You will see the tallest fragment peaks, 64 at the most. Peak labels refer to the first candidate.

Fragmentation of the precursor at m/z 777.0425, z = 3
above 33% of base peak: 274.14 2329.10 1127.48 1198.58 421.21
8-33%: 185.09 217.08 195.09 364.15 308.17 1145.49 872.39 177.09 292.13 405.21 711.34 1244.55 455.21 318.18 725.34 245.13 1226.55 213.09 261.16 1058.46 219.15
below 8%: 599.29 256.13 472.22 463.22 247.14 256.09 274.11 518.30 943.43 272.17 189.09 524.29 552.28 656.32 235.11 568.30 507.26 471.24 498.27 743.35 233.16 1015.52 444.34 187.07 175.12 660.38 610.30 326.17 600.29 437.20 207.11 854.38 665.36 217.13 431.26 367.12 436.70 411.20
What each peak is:
  177.09 y2 +SA
  274.14 y3 +P
  421.21 y4 +F
  195.09 b2 +GH
  308.17 b3 +I
  471.24 b4 +Y
  599.29 b5 +Q
  656.32 b6 +G
  743.35 b7 +S
  872.39 b8 +E
  436.70 b8^2
  943.43 b9 +A
  472.22 b9^2
  1058.46 b10 +D
  1145.49 b11 +S
  1244.55 b12 +V
  256.13 y3-H2O
  725.34 b7-H2O
  854.38 b8-H2O
  463.22 b9-H2O^2
  1127.48 b11-H2O
  1226.55 b12-H2O
  185.09 int. PS
  187.07 int. AD
  189.09 int. SE-CO
  207.11 int. FS-CO
  217.08 int. SE
  217.13 int. FP-CO
  219.15 int. VF-CO
  233.16 int. FL-CO
  235.11 int. FS
  245.13 int. FP
  247.14 int. VF
  261.16 int. FL
  292.13 int. YQ
  318.18 int. GFL
  405.21 int. IYQ
  437.20 b8^2 isotope
ID: GHIYQGSEADSVFSGFLIFPSA - very strong
Mods: none | Calculated mass: 2328.1063 Da | Mass error: -0.3 ppm | Matched intensity: 70% | Bond coverage: 14 of 21 | Protein match: Complement C1q subcomponent subunit A (C1QA, P02745) | Measured neutral mass: 2328.106 Da | Stretches of unproven order: G1-H2, F13-I18, S21-A22

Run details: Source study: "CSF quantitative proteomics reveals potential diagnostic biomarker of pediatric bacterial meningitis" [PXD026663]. Derived from Homo sapiens. Sample conditions: material: cerebrospinal fluid. The sample was digested using trypsin. The experiment used Q Exactive as its mass spectrometer. Fragments with a clear isotope pattern were recalculated as singly charged ions.